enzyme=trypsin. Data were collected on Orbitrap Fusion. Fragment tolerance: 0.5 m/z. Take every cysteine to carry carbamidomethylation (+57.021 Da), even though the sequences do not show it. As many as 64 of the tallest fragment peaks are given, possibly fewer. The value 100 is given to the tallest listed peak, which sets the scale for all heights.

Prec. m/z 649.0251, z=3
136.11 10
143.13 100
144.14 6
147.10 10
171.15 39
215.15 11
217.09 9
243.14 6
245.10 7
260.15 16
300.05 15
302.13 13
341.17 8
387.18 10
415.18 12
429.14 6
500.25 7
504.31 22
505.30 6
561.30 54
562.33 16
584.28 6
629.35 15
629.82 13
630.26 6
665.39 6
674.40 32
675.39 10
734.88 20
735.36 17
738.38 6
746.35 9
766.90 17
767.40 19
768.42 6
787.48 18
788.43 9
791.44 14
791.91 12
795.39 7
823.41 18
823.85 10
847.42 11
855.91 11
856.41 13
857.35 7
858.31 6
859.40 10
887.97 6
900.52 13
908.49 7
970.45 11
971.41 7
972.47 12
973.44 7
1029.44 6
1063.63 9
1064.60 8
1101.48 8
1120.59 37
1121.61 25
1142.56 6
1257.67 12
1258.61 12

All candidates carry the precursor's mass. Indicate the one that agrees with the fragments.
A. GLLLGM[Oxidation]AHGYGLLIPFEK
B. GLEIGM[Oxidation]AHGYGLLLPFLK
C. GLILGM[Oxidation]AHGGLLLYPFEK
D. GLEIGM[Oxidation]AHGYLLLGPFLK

D, peptide GLEIGM[Oxidation]AHGYLLLGPFLK.

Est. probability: 99%
Assigned peaks: 147.10 [y1], 260.15 [y2], 504.31 [y4], 561.30 [y5], 674.40 [y6], 787.48 [y7], 900.52 [y8], 1063.63 [y9], 1120.59 [y10], 1257.67 [y11], 629.35 [y11++], 665.39 [y12++], 738.38 [y13++], 767.40 [y14++], 823.41 [y15++], 887.97 [y16++], 171.15 [b2], 300.05 [b3], 243.14 [y2-NH3], 143.13 [a2], 136.11 [imm Y], 505.30 [y4 M+1], 562.33 [y5 M+1], 675.39 [y6 M+1], 788.43 [y7 M+1], 1121.61 [y10 M+1], 1258.61 [y11 M+1]